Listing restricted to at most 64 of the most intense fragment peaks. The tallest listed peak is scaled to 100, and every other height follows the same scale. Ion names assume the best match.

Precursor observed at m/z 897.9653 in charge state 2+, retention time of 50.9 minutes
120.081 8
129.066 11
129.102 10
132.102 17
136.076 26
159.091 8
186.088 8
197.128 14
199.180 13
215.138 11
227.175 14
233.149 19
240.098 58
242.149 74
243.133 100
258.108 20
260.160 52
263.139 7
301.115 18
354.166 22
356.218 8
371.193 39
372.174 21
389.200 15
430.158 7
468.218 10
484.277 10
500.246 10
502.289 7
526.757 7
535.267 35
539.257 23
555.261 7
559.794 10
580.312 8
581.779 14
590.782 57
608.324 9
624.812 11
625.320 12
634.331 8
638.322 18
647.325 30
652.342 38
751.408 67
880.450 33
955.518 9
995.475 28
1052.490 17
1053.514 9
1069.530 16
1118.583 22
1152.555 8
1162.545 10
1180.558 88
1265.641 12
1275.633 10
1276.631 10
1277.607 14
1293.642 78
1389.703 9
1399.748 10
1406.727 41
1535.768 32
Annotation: 243.133 [y2-NH3], 1180.558 [b12], 1293.642 [b13], 242.149 [y2-H2O], 751.408 [b8], 240.098 [internal EQ-H2O], 590.782 [b12++], 260.160 [y2], 1406.727 [b14], 371.193 [y3-H2O], 652.342 [b7], 880.450 [b9], 1535.768 [b15], 647.325 [b13++], 995.475 [b10], 539.257 [b6], 372.174 [y3-NH3], 258.108 [internal EQ], 301.115 [internal DGQ], 638.322 [b13-H2O++], 132.102 [y1], 1052.490 [b11], 389.200 [y3], 227.175 [internal LL], 581.779 [b12-H2O++], 199.180 [internal LL-CO], 1265.641 [a13], 468.218 [b5], 1162.545 [b12-H2O], 1276.631 [b13-H2O 13C], 484.277 [y4-H2O], 1275.633 [b13-H2O], 1389.703 [b14-NH3], 634.331 [b7-H2O], 356.218 [internal LLE], 186.088 [internal GQ], 526.757 [b11++], 430.158 [internal EDGQ], 502.289 [y4]
Peptide matches: {"ATGTHALVEDGQLLEQL": "99%"}
Calculated mass: 1793.9159 Da; Bonds covered: 12 of 16; Source protein: Pyrroline-5-carboxylate reductase 2 (PYCR2, Q96C36); Position in protein: 136-152; Measured neutral mass: 1793.916 Da

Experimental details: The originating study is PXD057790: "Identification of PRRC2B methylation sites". The specimen is from Homo sapiens. Recorded for this sample: strain: HEK 293T; extract: chymotrypsin digest. Proteins were cut into peptides with chymotrypsin. The mass spectrometer used was Q Exactive, with HCD as the fragmentation method.